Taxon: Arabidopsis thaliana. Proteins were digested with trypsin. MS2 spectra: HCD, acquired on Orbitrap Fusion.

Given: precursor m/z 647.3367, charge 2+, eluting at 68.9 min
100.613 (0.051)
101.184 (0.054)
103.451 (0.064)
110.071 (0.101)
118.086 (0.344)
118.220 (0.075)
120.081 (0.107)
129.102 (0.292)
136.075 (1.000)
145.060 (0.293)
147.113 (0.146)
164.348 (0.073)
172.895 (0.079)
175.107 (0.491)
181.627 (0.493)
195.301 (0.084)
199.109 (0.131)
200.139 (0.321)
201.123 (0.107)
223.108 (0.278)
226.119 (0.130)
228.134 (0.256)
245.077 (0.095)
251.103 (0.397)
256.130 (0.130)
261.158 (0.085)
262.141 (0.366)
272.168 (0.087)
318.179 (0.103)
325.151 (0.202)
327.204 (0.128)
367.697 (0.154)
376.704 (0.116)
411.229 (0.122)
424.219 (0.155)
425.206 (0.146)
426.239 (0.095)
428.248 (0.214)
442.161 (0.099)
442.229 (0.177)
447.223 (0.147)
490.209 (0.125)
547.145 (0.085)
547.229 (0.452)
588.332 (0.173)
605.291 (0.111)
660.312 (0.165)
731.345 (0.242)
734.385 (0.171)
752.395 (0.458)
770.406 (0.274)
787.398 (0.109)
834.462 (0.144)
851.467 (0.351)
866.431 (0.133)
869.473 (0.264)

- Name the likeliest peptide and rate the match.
  QVVTPTGSVYSGV [high]

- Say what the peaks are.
  y1 = 118.09, immonium Y = 136.08, int(GS) = 145.06, y2 = 175.11, int(TP) = 199.11, a2 = 200.14, int(VT) = 201.12, int(YS-CO) = 223.11, b2 = 228.13, int(YS) = 251.10, int(PTG) = 256.13, y3 = 262.14, b3 = 327.20, b4-NH3 = 411.23, y4 = 425.21, b4 = 428.25, int(PTGSV) = 442.23, int(PTGSVY) = 605.29, b8-H2O = 752.40, b8 = 770.41, b9-H2O = 851.47, y9 = 866.43, b9 = 869.47

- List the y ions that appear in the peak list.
  y1, y2, y3, y4 and y9.

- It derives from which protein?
  Uridine/cytidine kinase UKL1, chloroplastic (UKL2, Q9LK34), residues 326 to 338; the same sequence is also encoded elsewhere (other genes: 5).

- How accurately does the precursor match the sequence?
  Computed m/z 647.3379, giving -1.8 ppm error.

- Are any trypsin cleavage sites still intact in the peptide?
  None were missed.